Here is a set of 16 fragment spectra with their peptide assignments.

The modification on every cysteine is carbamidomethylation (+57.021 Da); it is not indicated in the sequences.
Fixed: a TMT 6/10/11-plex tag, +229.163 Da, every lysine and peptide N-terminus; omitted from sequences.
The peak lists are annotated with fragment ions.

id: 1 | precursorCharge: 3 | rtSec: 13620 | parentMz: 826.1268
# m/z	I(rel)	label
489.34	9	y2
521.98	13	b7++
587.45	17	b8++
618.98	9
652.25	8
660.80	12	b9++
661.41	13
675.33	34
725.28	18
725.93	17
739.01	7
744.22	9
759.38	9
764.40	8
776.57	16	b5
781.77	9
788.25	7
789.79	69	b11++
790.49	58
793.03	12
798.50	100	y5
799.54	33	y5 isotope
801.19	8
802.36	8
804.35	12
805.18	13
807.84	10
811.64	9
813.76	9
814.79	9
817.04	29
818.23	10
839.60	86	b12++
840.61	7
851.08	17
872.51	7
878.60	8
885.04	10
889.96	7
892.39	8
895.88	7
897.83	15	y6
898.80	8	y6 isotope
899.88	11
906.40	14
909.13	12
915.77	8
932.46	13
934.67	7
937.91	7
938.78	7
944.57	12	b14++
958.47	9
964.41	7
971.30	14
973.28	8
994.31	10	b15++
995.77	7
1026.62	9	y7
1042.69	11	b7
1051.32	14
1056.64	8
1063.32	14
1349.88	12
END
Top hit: ANITFEHMFEEVPIVIK via the M+1 peak
Match probability: 98%
Elemental formula: C110[13C]8H185N23[15N]2O30S; Theoretical neutral mass: 2474.3649 Da; Intensity explained: 42%; From protein: Eukaryotic translation initiation factor 3 subunit H (Eif3h, Q6P9U8); Residues: 190-206

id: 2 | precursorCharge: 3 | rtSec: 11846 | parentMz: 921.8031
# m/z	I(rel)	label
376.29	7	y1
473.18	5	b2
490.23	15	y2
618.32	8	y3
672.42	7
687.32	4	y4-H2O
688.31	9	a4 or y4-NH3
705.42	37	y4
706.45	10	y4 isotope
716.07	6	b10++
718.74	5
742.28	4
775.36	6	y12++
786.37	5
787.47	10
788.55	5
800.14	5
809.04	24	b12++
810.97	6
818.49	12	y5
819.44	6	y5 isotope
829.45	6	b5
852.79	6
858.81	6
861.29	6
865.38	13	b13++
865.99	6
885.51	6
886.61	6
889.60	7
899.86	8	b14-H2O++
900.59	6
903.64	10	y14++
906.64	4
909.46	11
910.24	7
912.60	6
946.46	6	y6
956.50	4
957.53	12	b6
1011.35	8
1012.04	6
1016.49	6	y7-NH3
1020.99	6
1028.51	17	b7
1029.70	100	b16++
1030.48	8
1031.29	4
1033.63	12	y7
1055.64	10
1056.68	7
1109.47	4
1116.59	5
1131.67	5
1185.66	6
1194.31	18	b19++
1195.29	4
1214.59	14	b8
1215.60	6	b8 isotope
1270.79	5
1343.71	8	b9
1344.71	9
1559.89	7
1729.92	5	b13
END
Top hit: DQDQLQAWESEGLSQISQNK via the M+1 peak
Match probability: 99%
Elemental formula: C112[13C]8H190N30[15N]2O42; Theoretical neutral mass: 2761.3924 Da; Intensity explained: 63%; From protein: UDP-N-acetylglucosamine pyrophosphorylase 1 (Uap1, D3ZF39); Residues: 83-102

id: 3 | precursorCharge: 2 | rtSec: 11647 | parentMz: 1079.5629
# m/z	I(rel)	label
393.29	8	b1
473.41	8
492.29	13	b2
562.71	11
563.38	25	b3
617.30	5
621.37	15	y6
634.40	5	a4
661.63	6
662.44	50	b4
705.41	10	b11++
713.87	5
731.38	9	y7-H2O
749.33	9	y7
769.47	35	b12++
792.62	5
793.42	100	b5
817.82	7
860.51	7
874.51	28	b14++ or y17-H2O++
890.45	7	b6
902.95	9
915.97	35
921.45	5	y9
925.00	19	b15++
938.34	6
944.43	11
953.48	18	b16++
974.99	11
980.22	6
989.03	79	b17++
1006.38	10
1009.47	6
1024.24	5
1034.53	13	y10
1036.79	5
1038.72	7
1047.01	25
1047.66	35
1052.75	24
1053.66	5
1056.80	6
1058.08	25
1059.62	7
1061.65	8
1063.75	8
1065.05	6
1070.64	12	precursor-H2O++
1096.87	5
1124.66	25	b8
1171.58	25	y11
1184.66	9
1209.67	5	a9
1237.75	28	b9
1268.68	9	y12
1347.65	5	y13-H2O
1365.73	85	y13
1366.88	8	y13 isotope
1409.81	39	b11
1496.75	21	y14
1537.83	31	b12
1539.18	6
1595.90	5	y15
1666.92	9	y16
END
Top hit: YVAVMPPHIGDQPLTGAY
Match probability: 99%
Elemental formula: C97[13C]4H153N22[15N]O27S; Theoretical neutral mass: 2157.1132 Da; Precursor error: -0.9 ppm; Intensity explained: 69%

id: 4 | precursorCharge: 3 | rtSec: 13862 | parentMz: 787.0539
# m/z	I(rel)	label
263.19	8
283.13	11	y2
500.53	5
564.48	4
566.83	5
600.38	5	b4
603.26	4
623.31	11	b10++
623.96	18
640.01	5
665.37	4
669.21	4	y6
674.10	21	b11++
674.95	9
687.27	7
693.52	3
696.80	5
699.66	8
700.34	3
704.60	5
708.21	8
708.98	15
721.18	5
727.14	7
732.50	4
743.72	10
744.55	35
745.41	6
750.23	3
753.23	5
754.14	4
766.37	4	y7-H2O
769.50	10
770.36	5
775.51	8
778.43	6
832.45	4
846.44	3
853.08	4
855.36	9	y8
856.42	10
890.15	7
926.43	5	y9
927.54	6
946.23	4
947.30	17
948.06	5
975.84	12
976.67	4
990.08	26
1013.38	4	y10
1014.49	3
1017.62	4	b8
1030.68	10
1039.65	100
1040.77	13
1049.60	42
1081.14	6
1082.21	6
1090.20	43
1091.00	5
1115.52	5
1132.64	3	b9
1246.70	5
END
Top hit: GSLLGCSIDITSAADSEAVTY
Match probability: 90%
Elemental formula: C97[13C]4H164N23[15N]O38S; Theoretical neutral mass: 2358.1464 Da; Precursor error: -2.7 ppm; Intensity explained: 12%; From protein: Calpain-2 catalytic subunit (Capn2, Q07009); Residues: 235-255

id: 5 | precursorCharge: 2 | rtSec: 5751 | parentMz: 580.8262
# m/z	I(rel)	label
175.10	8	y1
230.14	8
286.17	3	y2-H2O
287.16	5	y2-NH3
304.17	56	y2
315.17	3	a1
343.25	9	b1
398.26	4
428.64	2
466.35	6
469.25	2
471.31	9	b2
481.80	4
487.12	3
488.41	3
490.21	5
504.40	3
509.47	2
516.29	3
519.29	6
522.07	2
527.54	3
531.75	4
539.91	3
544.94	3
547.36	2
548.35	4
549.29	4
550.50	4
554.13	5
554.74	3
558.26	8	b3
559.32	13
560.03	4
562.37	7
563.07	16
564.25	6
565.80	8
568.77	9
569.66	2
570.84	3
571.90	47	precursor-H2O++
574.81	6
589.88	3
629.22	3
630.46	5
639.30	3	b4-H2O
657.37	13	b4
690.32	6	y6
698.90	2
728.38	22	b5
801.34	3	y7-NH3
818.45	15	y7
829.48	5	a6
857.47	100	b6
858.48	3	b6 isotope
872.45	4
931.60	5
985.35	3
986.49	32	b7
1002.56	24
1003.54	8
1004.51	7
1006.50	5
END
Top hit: LQSVAEER
Match probability: 99%
Elemental formula: C46[13C]4H86N13[15N]O17; Theoretical neutral mass: 1159.6400 Da; Precursor error: -1.8 ppm; Intensity explained: 60%

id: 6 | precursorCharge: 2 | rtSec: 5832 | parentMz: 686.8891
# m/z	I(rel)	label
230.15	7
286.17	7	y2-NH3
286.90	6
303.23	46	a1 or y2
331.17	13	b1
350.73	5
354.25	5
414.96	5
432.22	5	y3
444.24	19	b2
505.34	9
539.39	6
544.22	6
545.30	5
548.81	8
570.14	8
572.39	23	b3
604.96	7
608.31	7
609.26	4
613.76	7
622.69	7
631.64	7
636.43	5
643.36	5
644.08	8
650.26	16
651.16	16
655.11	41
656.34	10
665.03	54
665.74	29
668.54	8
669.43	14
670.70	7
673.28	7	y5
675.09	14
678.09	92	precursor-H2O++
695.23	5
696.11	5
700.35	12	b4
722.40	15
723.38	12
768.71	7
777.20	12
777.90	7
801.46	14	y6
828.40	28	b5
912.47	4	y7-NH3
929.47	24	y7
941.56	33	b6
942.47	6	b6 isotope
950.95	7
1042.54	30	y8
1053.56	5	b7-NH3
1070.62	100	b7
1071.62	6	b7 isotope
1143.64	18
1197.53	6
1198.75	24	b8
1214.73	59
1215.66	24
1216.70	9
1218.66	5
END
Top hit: TIQQQLEQR
Match probability: 99%
Elemental formula: C55[13C]4H102N17[15N]O19; Theoretical neutral mass: 1371.7673 Da; Precursor error: -2.7 ppm; Intensity explained: 49%; From protein: Inter alpha-trypsin inhibitor, heavy chain 4 (Itih4, F7EYF5); Residues: 552-560

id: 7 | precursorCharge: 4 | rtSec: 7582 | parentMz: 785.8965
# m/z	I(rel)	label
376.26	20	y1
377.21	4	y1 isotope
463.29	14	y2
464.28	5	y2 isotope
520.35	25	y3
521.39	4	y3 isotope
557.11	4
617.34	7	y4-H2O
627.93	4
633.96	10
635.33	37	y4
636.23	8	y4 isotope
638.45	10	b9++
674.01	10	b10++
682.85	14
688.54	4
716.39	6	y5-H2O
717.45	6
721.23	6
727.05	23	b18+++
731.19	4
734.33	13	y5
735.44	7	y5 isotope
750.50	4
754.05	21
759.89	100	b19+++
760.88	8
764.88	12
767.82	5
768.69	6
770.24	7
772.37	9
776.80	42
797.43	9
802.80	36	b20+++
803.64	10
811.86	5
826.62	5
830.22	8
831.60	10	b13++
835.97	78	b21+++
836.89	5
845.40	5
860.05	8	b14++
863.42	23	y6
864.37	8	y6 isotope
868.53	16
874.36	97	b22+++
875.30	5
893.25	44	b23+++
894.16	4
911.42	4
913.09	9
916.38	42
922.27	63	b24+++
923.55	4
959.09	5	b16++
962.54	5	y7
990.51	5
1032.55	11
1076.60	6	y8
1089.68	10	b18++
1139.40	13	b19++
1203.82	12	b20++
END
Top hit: LHDEDHTVVASNNGPTFNVEVDGSK via the M+1 peak
Match probability: 98%
Elemental formula: C129[13C]8H213N35[15N]2O47; Theoretical neutral mass: 3138.5624 Da; Intensity explained: 69%; From protein: Propionyl-CoA carboxylase alpha chain, mitochondrial (Pcca, P14882); Residues: 574-598

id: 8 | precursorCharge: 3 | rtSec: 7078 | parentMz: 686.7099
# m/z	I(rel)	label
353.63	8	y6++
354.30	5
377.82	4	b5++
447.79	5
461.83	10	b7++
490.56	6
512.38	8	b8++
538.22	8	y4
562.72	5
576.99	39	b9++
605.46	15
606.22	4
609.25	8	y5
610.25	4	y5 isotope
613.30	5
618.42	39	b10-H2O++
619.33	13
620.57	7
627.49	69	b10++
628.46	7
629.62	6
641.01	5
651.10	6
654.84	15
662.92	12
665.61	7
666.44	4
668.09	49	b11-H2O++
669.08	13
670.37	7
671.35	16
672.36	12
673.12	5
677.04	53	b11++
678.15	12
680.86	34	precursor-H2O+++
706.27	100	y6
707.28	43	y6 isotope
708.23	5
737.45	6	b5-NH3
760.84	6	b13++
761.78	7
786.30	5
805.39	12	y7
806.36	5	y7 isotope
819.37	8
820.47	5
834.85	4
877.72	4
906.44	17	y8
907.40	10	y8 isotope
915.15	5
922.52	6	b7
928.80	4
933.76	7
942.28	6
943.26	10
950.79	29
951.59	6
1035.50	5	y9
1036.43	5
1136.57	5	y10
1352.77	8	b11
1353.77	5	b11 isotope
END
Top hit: IRPASPATETVPAFSER
Match probability: 99%
Elemental formula: C88[13C]4H149N24[15N]O28; Theoretical neutral mass: 2057.1108 Da; Precursor error: -1.4 ppm; Intensity explained: 65%; From protein: Staphylococcal nuclease domain-containing protein 1 (Snd1, Q66X93); Residues: 421-437

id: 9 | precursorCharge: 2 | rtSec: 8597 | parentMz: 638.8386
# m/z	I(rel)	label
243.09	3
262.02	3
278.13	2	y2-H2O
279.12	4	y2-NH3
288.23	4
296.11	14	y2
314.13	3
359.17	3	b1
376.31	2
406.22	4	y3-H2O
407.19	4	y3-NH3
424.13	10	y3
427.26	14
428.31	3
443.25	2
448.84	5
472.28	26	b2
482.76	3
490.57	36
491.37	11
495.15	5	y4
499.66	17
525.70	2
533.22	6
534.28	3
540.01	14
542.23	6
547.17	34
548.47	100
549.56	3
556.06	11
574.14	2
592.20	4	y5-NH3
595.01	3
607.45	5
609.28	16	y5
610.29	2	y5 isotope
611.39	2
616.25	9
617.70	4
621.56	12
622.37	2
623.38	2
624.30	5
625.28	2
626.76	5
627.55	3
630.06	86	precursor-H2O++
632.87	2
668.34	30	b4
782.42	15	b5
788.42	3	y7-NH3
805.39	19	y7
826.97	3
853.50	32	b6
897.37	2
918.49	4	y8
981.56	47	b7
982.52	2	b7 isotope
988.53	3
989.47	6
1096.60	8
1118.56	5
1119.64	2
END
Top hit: ELPVNAQNY
Match probability: 99%
Elemental formula: C54[13C]4H90N13[15N]O18; Theoretical neutral mass: 1275.6662 Da; Precursor error: -2.8 ppm; Intensity explained: 47%; From protein: Adenylosuccinate synthetase isozyme 2 (Adss2, A6JGD7); Residues: 420-428

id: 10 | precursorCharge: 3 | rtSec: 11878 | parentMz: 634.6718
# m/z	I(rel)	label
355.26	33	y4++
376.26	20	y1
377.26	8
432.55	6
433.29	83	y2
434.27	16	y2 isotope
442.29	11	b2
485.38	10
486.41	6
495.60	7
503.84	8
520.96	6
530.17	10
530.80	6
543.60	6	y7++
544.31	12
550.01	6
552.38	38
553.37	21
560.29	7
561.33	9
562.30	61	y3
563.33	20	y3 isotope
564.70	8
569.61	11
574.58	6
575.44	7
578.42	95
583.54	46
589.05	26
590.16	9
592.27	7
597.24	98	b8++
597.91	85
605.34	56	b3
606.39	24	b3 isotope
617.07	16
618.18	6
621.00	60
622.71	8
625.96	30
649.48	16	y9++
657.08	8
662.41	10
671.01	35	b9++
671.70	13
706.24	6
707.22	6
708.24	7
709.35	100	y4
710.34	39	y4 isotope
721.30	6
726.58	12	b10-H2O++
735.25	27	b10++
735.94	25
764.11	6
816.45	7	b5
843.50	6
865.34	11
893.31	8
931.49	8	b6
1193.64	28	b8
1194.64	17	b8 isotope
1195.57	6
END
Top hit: VLYPNDN[Deamidated]FFEGK
Match probability: 90%
Elemental formula: C84[13C]8H134N16[15N]2O25; Theoretical neutral mass: 1900.9977 Da; Precursor error: -2.1 ppm; Intensity explained: 51%

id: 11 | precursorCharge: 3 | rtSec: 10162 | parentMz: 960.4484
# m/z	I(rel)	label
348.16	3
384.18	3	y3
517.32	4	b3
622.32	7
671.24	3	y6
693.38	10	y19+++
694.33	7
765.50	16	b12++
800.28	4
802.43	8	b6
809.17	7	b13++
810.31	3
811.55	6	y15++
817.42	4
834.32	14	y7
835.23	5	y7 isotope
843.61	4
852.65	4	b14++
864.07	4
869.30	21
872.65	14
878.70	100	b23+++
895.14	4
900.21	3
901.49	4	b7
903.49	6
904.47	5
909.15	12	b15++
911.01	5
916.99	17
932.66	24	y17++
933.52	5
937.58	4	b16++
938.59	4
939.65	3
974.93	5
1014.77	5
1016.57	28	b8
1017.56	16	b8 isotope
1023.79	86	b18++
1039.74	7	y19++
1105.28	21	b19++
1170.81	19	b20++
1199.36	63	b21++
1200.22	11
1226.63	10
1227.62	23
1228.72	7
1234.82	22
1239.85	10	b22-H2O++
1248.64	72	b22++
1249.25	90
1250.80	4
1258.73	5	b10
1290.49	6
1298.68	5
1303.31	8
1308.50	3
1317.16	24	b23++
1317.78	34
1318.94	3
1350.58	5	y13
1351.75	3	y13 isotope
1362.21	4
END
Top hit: ASEVGEVDLERDSSLGGDYMGVHPM
Match probability: 99%
Elemental formula: C118[13C]4H192N31[15N]O44S2; Theoretical neutral mass: 2878.3316 Da; Precursor error: -2.9 ppm; Intensity explained: 62%; From protein: Bile acid-CoA:amino acid N-acyltransferase (Baat, Q63276); Residues: 52-76

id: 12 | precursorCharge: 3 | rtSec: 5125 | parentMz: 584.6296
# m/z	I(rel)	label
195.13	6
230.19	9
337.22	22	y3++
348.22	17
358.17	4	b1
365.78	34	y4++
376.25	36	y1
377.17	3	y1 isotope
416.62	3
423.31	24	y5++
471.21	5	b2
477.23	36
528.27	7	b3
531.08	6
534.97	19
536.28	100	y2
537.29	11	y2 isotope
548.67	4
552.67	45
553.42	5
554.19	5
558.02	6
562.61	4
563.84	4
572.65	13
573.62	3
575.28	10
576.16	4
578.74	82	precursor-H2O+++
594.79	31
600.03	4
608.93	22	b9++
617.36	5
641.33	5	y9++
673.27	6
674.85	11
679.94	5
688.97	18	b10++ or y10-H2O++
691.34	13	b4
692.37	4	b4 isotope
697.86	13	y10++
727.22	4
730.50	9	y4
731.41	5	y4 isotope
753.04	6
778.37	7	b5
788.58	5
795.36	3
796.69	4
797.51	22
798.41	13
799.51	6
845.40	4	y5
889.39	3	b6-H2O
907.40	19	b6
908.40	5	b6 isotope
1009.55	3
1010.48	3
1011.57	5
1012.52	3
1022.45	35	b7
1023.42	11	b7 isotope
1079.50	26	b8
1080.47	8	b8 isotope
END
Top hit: QLGYSEDGHCK
Match probability: 99%
Elemental formula: C69[13C]8H120N18[15N]2O24S; Theoretical neutral mass: 1750.8714 Da; Precursor error: -2.5 ppm; Intensity explained: 61%; From protein: Carnitine O-palmitoyltransferase 1, liver isoform (Cpt1a, P32198); Residues: 495-505

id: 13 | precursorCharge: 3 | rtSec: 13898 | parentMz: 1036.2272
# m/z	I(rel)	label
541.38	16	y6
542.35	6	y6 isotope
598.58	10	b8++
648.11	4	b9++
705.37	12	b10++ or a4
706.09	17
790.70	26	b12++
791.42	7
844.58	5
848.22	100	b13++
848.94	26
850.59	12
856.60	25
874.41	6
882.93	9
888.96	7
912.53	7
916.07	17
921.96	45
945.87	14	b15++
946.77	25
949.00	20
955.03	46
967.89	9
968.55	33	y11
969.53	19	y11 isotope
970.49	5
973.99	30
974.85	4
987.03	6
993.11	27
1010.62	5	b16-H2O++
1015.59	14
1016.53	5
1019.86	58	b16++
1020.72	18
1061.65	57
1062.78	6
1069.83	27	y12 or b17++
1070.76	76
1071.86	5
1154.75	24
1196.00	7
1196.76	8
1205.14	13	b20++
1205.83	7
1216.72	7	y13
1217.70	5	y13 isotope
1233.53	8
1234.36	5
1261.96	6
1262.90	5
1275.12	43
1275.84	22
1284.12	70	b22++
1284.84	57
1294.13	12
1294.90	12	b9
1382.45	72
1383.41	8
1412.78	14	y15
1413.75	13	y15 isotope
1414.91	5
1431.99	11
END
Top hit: RPIHLSFDVDGLDPVFTPATGTPVVGGL
Match probability: 90%
Elemental formula: C140[13C]4H225N34[15N]O41; Theoretical neutral mass: 3105.6702 Da; Precursor error: -3.3 ppm; Intensity explained: 36%; From protein: Arginase-1 (Arg1, P07824); Residues: 225-252

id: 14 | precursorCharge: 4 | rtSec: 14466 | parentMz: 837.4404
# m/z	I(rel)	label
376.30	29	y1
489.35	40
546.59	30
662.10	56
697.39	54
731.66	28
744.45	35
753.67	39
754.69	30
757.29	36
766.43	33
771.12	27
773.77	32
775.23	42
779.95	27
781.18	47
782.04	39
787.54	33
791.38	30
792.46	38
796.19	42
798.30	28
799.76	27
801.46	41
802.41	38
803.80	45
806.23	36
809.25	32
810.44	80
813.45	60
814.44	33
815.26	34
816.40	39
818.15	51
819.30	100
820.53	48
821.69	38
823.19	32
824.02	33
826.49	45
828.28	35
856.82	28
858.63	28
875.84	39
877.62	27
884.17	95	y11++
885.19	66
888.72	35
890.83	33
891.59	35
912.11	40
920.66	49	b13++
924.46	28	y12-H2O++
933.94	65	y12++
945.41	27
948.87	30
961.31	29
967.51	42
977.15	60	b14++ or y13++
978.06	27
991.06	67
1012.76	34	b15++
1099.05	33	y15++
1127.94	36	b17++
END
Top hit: FCALNWEDQSVFILAMVDEDKK via the M+1 peak
Match probability: 98%
Elemental formula: C143[13C]12H240N31[15N]3O43S2; Theoretical neutral mass: 3344.7394 Da; Intensity explained: 16%; From protein: Regucalcin (Rgn, Q03336); Residues: 77-98

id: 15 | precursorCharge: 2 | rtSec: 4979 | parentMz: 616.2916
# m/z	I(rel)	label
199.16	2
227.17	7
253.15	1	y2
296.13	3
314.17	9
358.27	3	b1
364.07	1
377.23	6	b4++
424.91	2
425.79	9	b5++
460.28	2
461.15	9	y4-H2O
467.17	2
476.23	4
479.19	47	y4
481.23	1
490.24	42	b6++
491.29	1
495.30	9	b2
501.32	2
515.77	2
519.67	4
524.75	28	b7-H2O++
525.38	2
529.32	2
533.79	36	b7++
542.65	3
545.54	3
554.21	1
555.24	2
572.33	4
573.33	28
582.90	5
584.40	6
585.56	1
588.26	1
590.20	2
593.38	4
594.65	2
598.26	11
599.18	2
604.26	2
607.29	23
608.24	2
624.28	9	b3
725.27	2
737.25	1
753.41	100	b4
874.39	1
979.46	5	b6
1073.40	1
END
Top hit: QHEEPESF
Match probability: 99%
Elemental formula: C51[13C]4H79N12[15N]O19; Theoretical neutral mass: 1230.5720 Da; Precursor error: -2.7 ppm; Intensity explained: 67%

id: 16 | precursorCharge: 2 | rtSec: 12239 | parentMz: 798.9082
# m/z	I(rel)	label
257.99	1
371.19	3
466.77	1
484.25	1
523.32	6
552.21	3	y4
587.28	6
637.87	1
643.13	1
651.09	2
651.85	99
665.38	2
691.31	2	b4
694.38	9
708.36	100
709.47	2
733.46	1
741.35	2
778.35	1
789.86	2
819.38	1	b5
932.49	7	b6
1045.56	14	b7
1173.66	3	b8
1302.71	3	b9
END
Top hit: NM[Oxidation]AEQIIQEIY
Match probability: 90%
Elemental formula: C67[13C]4H114N15[15N]O23S; Theoretical neutral mass: 1595.8068 Da; Precursor error: -3.1 ppm; Intensity explained: 12%; From protein: Transketolase (Tkt, P50137); Residues: 265-275

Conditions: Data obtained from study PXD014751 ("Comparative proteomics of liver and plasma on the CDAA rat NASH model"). Taxonomy: Rattus norvegicus. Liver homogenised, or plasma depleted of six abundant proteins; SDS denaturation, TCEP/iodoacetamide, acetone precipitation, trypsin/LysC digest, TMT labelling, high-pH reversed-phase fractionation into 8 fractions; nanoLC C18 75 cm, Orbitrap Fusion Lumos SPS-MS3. The sample: strain: Han Wistar (RjHan:WI); time: 12 weeks on diet; diet: CDAA and CSAA animals mixed in one TMT plex. The digest was prepared with trypsin. The instrument in this experiment was Orbitrap Fusion Lumos; ions were fragmented by CID. Low-resolution MS/MS; allow 0.5 m/z on fragment masses.